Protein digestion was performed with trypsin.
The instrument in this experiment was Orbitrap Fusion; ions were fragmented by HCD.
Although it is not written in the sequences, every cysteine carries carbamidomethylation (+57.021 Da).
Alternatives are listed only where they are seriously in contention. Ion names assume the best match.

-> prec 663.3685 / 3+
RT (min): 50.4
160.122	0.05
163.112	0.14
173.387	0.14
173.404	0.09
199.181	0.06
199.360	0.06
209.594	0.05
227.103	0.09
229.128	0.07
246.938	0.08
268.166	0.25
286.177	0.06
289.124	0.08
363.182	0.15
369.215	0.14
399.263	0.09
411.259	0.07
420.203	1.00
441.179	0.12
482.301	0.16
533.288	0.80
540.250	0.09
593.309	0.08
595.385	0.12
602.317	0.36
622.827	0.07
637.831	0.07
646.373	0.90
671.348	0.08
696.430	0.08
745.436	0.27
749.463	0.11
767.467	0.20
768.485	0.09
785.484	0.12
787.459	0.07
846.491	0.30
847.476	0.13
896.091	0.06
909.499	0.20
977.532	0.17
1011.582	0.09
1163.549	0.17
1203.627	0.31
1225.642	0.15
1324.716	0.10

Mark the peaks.
internal PE: 227.103
b3-H2O: 268.166
b3: 286.177
y3: 363.182
b4: 399.263
y4: 420.203
b5-H2O: 482.301
y5: 533.288
y11-H2O++: 593.309
b6-H2O: 595.385
y11++: 602.317
y12++: 637.831
y6: 646.373
internal PEMTVL: 671.348
b7-H2O: 696.430
y7: 745.436
b8-H2O: 767.467
b8: 785.484
y8: 846.491
y9: 977.532
b10: 1011.582
y11: 1203.627
b13-H2O: 1324.716

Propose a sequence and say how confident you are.
1) ATLLTLTAPEMTVLLGGMR (confident)

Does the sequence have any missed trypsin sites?
Zero missed sites.

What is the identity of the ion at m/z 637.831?
The ion observed at m/z 637.831 is y12++. It represents the last 12 residues (APEMTVLLGGMR), charge 2+.

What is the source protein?
Catalase-peroxidase (katG, A0A0D8FQQ1), residues 606 to 624.

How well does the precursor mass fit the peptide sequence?
The expected m/z is 663.3688, making the error -0.5 ppm.